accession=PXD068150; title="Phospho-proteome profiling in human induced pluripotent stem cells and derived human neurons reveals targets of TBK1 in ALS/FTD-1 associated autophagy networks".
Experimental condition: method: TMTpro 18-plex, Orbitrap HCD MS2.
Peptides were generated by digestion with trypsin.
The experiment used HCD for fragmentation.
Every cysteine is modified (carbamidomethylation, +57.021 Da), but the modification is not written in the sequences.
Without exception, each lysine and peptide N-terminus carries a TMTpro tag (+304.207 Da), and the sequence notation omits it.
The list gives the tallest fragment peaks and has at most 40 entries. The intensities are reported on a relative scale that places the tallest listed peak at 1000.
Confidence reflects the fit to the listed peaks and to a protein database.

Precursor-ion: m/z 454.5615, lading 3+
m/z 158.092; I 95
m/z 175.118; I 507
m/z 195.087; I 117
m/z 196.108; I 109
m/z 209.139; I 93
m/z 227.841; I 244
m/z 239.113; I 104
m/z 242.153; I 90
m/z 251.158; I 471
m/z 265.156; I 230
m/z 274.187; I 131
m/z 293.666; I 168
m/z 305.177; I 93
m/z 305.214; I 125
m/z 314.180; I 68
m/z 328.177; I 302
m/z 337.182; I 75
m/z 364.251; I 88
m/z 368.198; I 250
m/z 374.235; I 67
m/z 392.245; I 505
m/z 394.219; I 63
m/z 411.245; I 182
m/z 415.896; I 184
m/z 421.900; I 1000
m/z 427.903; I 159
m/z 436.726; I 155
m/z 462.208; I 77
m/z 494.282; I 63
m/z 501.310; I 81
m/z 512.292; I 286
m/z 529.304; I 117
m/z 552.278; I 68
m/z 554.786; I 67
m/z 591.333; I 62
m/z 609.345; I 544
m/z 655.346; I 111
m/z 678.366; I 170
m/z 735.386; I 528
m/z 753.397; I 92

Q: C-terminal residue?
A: Arginine (R).

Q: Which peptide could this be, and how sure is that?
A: SHGS(ph)PTHVR
ID confidence: 99%
Could also be: none in contention

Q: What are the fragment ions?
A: parent-H3PO4+++ at 421.900; y5+ at 609.345; y7-H3PO4+ at 735.386; y1+ at 175.118; b1+ at 392.245; b4-H3PO4++ at 328.177; y4+ at 512.292; y7-H3PO4++ at 368.198; b2++ at 265.156; y3+ at 411.245; y6-H3PO4+ at 678.366; b3++ at 293.666; y8-H3PO4++ at 436.726; y2+ at 274.187; cleaved tag at 305.214; int HG at 195.087; b2+ at 529.304; b4-H3PO4+ at 655.346; int TH at 239.113; y1-NH3+ at 158.092; y5++ at 305.177; a1+ at 364.251; a2+ at 501.310; y3-NH3+ at 394.219; y4-H2O+ at 494.282; y5-H2O+ at 591.333

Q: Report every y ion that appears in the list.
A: y1, y2, y3, y4 and y5.

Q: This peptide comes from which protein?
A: Isoform 5 of Regulation of nuclear pre-mRNA domain-containing protein 2 (RPRD2, Q5VT52-5), residues 911 to 919.

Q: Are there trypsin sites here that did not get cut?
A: No.

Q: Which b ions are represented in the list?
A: b1, b2 and b3.